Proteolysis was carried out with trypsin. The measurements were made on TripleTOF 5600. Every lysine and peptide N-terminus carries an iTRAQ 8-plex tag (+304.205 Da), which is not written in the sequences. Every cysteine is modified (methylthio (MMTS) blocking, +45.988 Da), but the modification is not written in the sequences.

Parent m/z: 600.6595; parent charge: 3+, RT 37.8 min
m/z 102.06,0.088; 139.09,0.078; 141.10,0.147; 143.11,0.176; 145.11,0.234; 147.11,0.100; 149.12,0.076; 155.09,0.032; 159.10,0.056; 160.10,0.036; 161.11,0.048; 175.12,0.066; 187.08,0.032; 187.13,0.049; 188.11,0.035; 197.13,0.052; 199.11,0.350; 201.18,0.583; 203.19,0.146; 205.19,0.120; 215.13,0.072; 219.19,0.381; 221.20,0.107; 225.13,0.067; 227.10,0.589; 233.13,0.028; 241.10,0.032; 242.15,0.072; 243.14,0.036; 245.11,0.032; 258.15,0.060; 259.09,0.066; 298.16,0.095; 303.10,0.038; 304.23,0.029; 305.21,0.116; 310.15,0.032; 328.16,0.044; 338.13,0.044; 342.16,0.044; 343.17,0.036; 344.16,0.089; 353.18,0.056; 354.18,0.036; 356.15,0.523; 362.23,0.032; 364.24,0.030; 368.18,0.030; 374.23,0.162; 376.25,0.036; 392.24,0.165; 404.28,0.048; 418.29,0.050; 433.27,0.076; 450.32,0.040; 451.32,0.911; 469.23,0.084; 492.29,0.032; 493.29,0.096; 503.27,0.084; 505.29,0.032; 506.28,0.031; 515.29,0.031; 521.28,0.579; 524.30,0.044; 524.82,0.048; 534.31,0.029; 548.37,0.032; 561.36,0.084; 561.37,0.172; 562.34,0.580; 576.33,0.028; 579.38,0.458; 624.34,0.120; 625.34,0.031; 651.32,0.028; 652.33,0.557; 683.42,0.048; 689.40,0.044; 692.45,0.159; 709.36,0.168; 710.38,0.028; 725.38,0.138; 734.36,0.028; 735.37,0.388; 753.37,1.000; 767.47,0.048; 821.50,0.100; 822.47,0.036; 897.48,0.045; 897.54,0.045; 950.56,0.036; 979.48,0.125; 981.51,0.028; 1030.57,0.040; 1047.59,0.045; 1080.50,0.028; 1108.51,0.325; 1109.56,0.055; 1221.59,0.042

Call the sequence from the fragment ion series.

The 3+ precursor ion, m/z 600.6595, has neutral mass 1798.957 Da.

The y series is read from the C-terminus and starts from water plus a proton (19.018):
y1 451.32: +432.30 = K(+304.21)
y2 579.38: +128.06 = Q
y3 692.45: +113.07 = L/I
y4 821.50: +129.05 = E
y5 950.56: +129.06 = E
What is left from the last y ion to MH+: 849.40 = an unread stretch

The b-ion series, read from the N-terminus, with a start of 1.007 (one proton):
b1 392.24: +391.23 = S with the terminal +304.21
b2 521.28: +129.04 = E
b3 652.33: +131.05 = M
b4 753.37: +101.04 = T
b6 979.48: +226.11 = a mass that would fit E + P
b7 1108.51: +129.03 = E
b8 1221.59: +113.08 = L/I
What remains between the final b ion and the whole peptide (MH+, less water)? 560.36 = a mass that would fit K(+304.21) + Q

Given the precursor mass, the b ion at 753.37 and the y ion at 950.56 break bonds that are 97.04 apart: P

The peptide that matches is SEMTPEELQK, with a calculated mass of 1798.960 Da. Note that the steps do not separate L from I.

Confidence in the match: 0.99
Peak labels: internal EE 259.09, whole tag 305.21, b1 392.24, y1 451.32, internal PEEL 469.23, a2 493.29, b2-H2O 503.27, y6-H2O++ 515.29, b2 521.28, y6++ 524.30, y2-H2O 561.36, y2-NH3 562.34, y2 579.38, a3 624.34, b3 652.33, y3 692.45, b4-H2O 735.37, b4 753.37, y4 821.50, y5 950.56, b6 979.48, y6-NH3 1030.57, y6 1047.59, b7 1108.51, b8 1221.59